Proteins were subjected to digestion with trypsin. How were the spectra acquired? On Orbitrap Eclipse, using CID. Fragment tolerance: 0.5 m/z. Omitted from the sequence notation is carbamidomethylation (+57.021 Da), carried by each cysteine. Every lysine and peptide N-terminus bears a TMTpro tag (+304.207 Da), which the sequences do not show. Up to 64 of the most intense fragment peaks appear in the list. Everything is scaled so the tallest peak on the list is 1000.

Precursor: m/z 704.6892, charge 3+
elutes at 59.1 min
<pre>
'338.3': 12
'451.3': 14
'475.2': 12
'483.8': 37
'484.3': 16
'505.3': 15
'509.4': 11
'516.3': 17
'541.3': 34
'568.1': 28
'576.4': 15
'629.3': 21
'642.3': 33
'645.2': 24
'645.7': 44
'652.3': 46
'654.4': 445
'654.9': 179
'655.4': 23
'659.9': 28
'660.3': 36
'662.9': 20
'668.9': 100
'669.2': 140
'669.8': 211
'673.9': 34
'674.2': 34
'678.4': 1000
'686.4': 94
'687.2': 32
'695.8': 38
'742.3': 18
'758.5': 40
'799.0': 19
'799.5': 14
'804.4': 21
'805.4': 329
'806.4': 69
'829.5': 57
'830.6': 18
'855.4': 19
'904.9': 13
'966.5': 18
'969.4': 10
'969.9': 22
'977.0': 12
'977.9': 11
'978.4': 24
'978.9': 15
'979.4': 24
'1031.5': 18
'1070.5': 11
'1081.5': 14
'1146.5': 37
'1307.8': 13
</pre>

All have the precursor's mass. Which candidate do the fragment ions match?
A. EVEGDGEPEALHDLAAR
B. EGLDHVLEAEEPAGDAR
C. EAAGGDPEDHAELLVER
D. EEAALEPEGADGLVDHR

C, i.e. EAAGGDPEDHAELLVER. In terms of matched b and y ions, the counts are 1 for A, 2 for B, 22 for C and 1 for D.

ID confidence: 99%
Assigned peaks:
483.8  y8²⁺
541.3  y9²⁺
629.3  y5
642.3  b10²⁺
654.4  y11²⁺
669.2  b11-H2O²⁺
758.5  y6
804.4  y15²⁺
805.4  b6
806.4  b6 M+1
829.5  y7
830.6  y7 M+1
1146.5  b9